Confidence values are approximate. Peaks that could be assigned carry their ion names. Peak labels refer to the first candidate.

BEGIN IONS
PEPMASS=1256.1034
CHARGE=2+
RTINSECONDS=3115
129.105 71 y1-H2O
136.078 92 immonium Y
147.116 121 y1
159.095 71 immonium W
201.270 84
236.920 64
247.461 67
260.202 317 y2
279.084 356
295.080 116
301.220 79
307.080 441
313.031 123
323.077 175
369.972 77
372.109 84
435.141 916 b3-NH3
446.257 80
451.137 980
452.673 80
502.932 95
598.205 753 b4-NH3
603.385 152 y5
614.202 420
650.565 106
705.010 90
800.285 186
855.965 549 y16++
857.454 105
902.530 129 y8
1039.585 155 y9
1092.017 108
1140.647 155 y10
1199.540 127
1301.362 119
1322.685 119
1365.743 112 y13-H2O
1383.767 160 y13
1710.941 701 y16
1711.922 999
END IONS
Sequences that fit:
#1 C[+57.0215]YQYWPTEGSVTHGEITIEIK (good)
Mods: carbamidomethylation on C1 | Elemental formula: C113H167N27O36S | Monoisotopic mass: 2510.1788 Da | Explained intensity: 46% | Backbone bonds with an ion: 8 of 20 | Source protein: Receptor-type tyrosine-protein phosphatase epsilon (PTPRE, P23469) | Location: 536-556 | Protein's organism: Homo sapiens

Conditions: Species of origin: Homo sapiens. Peptides were generated by digestion with trypsin. Fragmentation | HCD.